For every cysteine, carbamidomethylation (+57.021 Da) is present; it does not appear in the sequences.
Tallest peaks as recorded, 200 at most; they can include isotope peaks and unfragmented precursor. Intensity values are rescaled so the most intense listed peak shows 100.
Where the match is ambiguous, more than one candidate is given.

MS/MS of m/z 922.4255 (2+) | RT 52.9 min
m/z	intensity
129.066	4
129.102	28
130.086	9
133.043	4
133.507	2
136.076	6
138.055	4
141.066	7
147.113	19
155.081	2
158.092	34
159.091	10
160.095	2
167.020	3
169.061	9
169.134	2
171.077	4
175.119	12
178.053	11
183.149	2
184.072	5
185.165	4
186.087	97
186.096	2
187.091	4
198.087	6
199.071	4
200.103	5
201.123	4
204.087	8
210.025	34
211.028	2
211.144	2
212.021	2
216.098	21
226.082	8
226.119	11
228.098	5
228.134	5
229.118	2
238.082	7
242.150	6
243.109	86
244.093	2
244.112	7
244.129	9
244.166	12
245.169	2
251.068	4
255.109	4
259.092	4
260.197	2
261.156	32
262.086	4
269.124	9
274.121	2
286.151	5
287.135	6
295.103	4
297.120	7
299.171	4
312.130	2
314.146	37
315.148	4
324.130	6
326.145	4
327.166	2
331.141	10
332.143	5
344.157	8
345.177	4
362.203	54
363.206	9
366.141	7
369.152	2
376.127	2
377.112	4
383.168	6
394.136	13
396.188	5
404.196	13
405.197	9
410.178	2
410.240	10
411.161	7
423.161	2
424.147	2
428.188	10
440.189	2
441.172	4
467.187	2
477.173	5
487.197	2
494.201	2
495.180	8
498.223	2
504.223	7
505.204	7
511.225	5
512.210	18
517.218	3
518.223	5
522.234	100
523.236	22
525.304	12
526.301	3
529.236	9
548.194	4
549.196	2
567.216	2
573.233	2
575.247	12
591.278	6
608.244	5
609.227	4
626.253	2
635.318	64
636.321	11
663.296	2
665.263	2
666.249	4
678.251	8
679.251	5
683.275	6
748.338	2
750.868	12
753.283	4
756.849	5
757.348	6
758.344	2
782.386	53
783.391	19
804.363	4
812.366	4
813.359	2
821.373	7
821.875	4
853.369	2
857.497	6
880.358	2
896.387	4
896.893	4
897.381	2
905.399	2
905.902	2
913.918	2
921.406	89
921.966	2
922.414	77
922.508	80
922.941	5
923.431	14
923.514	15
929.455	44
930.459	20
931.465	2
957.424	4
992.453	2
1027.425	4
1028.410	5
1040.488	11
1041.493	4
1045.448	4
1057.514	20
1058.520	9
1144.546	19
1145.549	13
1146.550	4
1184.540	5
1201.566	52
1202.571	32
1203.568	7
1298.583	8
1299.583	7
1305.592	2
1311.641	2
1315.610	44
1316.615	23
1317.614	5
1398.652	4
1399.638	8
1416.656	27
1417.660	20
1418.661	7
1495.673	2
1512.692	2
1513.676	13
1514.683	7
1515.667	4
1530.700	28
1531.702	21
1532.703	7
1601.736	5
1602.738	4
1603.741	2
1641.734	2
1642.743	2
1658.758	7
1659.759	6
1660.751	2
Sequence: NAGANTNGSQFFLCTNK [firm, 99%]
Elemental formula: C77H118N24O27S | Mass error: +2.5 ppm | Share of listed intensity explained: 64% | Measured neutral mass: 1842.836 Da | Termini: one end was not made by the enzyme
Fragment assignments: internal AG 129.066; y1-H2O 129.102; y1-NH3 130.086; Imm-C(cam) 133.043; y1 147.113; a2 158.092; b2-NH3 169.061; b2 186.087; b2 M+1 187.091; internal NT-H2O 198.087; internal AGA 200.103; internal NT 216.098; b3-NH3 226.082; b3 243.109; b3 M+1 244.112; y2-NH3 244.129; y2 261.156; internal CT 262.086; internal ANT-H2O 269.124; internal LC 274.121; a4 286.151; internal ANT 287.135; b4-NH3 297.120; b4 314.146; b4 M+1 315.148; internal GANT 344.157; y3-NH3 345.177; y3 362.203; y3 M+1 363.206; internal CTN 376.127; b5-H2O 410.178; b5-NH3 411.161; b5 428.188; y4-H2O 504.223; y4-NH3 505.204; b6-H2O 511.225; b6-NH3 512.210; y4 522.234; y4 M+1 523.236; b6 529.236; b7-NH3 626.253; y5 635.318; y5 M+1 636.321; b8-NH3 683.275; y13-H2O²⁺ 756.849; y13-H2O²⁺ M+1 757.348; y6 782.386; y6 M+1 783.391; y15-NH3²⁺ 821.373; y15-NH3²⁺ M+1 821.875; p-NH3²⁺ 913.918; y7 929.455; y7 M+1 930.459; y7 M+2 931.465; y8-NH3 1040.488; y8-NH3 M+1 1041.493; y8 1057.514; y8 M+1 1058.520; y9 1144.546; y9 M+1 1145.549; y9 M+2 1146.550; y10-NH3 1184.540; y10 1201.566; y10 M+1 1202.571; y10 M+2 1203.568; y11-NH3 1298.583; y11-NH3 M+1 1299.583; b13-NH3 1305.592; y11 1315.610; y11 M+1 1316.615; y11 M+2 1317.614; y12-H2O 1398.652; y12-NH3 1399.638; y12 1416.656; y12 M+1 1417.660; y12 M+2 1418.661; y13-H2O 1512.692; y13-NH3 1513.676; y13-NH3 M+1 1514.683; y13 1530.700; y13 M+1 1531.702; y13 M+2 1532.703; y14 1601.736; y14 M+1 1602.738; y14 M+2 1603.741; y15-NH3 1641.734; y15-NH3 M+1 1642.743; y15 1658.758; y15 M+1 1659.759; y15 M+2 1660.751

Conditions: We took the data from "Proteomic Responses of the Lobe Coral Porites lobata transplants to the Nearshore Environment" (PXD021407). Taxonomy: Porites lobata. Recorded for this sample: material: coral fragment; extract: host S9 post-mitochondrial protein fraction, tryptic digest. Protein cleavage by trypsin. The fragmentation method was HCD, and the measurements were made on Q Exactive.